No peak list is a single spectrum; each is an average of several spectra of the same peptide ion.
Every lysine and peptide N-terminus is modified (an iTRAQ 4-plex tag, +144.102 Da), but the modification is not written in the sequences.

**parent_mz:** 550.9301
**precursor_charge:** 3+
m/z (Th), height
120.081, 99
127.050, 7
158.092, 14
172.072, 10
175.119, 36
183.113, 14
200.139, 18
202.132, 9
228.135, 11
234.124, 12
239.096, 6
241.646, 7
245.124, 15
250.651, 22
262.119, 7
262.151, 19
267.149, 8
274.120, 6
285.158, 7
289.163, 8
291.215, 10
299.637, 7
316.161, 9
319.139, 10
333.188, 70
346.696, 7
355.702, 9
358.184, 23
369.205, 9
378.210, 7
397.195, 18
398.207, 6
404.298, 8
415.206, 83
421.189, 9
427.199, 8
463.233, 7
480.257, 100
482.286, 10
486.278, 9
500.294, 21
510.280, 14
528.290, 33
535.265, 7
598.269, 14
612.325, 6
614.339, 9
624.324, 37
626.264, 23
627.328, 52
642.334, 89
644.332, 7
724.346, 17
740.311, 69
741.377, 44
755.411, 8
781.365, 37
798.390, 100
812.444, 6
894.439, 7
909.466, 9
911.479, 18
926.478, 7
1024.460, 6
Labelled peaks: y1 +R = 175.12, y2 +S = 262.15, y3 +A = 333.19, y4 +F = 480.26, y5 +F = 627.33, y7 +GN = 798.39, y8 +L = 911.48, b1 +G = 202.13, b2 +S = 289.16, b5 +S[Phospho]GL = 626.26, b6 +N = 740.31, b9 +LGN = 1024.46, y1-NH3 = 158.09, y2-NH3 = 245.12, y3-NH3 = 316.16, y4-NH3 = 463.23, y6-NH3 = 724.35, y7-NH3 = 781.37, y8-NH3 = 894.44, b3-H3PO4 = 358.18, b4-H3PO4 = 415.21, b5-H3PO4 = 528.29, b6-H3PO4 = 642.33, b7-H3PO4 = 755.41, b8-H3PO4 = 812.44, b9-H3PO4 = 926.48, a5 = 598.27, int GN = 172.07, int LN-CO = 200.14, int LN = 228.14, int NF-CO = 234.12, int NF = 262.12, int GLN = 285.16, int GNF = 319.14, F immonium = 120.08
Likeliest peptide: GSS[Phospho]GLNLGNFFASR
Match confidence: high
Other contenders: GS[Phospho]SGLNLGNFFASR, very low
Monoisotopic mass: 1649.7685 Da
Cleavages seen: 10 of 13
Source protein: Peptidyl-glycine alpha-amidating monooxygenase (Pam, P97467)
Organism: Mus musculus
Order not fixed by the main ion series: S3-L5, G8-N9

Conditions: Sampled organism(s): Mus musculus. Which fragmentation method? HCD.